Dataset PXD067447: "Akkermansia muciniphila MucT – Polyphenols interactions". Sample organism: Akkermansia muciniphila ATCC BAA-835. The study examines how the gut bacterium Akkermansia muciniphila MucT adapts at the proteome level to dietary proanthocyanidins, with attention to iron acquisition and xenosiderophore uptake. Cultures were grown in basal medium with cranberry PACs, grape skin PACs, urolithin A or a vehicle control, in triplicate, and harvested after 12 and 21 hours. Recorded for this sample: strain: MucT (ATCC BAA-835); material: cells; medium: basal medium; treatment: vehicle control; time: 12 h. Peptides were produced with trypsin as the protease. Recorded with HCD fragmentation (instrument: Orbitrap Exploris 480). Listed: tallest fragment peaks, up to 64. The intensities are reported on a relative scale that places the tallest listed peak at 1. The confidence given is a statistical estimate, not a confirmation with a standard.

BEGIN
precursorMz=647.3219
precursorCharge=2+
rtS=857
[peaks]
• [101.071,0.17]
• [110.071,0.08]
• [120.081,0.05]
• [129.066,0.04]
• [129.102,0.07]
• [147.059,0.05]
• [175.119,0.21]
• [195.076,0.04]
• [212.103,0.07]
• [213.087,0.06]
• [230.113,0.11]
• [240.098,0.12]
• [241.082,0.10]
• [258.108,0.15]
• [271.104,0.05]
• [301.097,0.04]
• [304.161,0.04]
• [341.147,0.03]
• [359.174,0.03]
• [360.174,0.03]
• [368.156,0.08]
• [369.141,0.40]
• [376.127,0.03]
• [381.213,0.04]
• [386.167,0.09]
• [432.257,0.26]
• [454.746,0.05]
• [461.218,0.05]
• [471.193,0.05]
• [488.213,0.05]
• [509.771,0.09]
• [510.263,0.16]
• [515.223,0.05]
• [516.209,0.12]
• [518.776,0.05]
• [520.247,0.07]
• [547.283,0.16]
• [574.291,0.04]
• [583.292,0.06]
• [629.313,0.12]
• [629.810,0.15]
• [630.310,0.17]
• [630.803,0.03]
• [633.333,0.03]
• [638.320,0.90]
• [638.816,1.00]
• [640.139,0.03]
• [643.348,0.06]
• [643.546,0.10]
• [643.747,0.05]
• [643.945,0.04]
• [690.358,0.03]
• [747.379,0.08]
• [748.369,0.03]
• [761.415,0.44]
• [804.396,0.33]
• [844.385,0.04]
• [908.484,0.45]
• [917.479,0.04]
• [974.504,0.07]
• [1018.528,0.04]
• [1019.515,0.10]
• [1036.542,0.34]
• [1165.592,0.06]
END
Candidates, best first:
  QEQFLTDKER - strong
PTMs: none; Chemical formula: C55H88N16O20; Calculated monoisotopic mass: 1292.6361 Da; Explained intensity: 73%; Bond coverage: 8 of 9; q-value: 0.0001; Observed mass: 1292.629 Da
Assignments:
| m/z | ion |
|---|---|
| 175.119 | y1 +R |
| 304.161 | y2 +E |
| 432.257 | y3 +K |
| 547.283 | y4 +D |
| 761.415 | y6 +LT |
| 381.213 | y6^2 |
| 908.484 | y7 +F |
| 454.746 | y7^2 |
| 1036.542 | y8 +Q |
| 518.776 | y8^2 |
| 1165.592 | y9 +E |
| 583.292 | y9^2 |
| 258.108 | b2 +QE |
| 386.167 | b3 +Q |
| 1018.528 | y8-H2O |
| 1019.515 | y8-NH3 |
| 509.771 | y8-H2O^2 |
| 510.263 | y8-NH3^2 |
| 574.291 | y9-H2O^2 |
| 240.098 | b2-H2O |
| 241.082 | b2-NH3 |
| 368.156 | b3-H2O |
| 369.141 | b3-NH3 |
| 515.223 | b4-H2O |
| 516.209 | b4-NH3 |
| 844.385 | b7-H2O |
| 101.071 | a1 |
| 230.113 | a2 |
| 638.320 | prec-H2O^2 |
| 638.816 | prec-NH3^2 |
| 120.081 | F immonium |